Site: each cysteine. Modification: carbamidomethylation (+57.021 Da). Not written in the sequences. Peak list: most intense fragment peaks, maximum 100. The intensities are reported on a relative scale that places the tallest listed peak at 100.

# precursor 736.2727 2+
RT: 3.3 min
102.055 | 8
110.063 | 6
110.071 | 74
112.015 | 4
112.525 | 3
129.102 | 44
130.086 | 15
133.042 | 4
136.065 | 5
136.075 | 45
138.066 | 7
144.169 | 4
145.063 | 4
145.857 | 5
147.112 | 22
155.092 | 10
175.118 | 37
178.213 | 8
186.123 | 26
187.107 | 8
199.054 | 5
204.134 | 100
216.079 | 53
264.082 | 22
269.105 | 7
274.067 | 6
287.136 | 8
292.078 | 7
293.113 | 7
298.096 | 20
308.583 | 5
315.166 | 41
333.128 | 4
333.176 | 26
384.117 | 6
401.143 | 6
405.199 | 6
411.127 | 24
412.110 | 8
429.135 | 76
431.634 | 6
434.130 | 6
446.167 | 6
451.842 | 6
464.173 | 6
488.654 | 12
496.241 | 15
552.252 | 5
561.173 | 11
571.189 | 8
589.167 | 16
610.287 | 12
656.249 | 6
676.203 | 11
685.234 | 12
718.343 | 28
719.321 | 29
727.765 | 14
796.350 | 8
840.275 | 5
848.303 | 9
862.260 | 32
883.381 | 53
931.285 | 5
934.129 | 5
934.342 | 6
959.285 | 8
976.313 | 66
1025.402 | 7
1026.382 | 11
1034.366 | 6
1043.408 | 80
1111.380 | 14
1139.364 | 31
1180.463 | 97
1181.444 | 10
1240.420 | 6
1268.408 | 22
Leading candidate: CMHCSGENYEGK
Match confidence: 99%
Lower-ranked matches: -
Calculated monoisotopic mass: 1470.5326 Da
Error: -1.2 ppm
Matched intensity: 78%
Bonds covered: 10 of 11
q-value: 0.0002
Measured neutral mass: 1470.531 Da
Residues the ladder does not order: G6-E7
Explained peaks:
  147.112 y1
  204.134 y2
  333.176 y3
  496.241 y4
  610.287 y5
  796.350 y7
  883.381 y8
  1043.408 y9
  1180.463 y10
  656.249 y11++
  292.078 b2
  429.135 b3
  589.167 b4
  676.203 b5
  862.260 b7
  431.634 b7++
  976.313 b8
  488.654 b8++
  1139.364 b9
  1268.408 b10
  129.102 y1-H2O
  130.086 y1-NH3
  186.123 y2-H2O
  187.107 y2-NH3
  315.166 y3-H2O
  1025.402 y9-H2O
  1026.382 y9-NH3
  274.067 b2-H2O
  411.127 b3-H2O
  959.285 b8-NH3
  561.173 b9-H2O++
  133.042 a1
  264.082 a2
  401.143 a3
  1111.380 a9
  1240.420 a10
  727.765 precursor-NH3++
  269.105 int MH
  293.113 int YE
  298.096 int HC
  434.130 int CSGE
  464.173 int GENY
  102.055 Imm-E
  110.071 Imm-H
  136.075 Imm-Y

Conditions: Protease: trypsin. What were the spectra measured on? Orbitrap Fusion Lumos.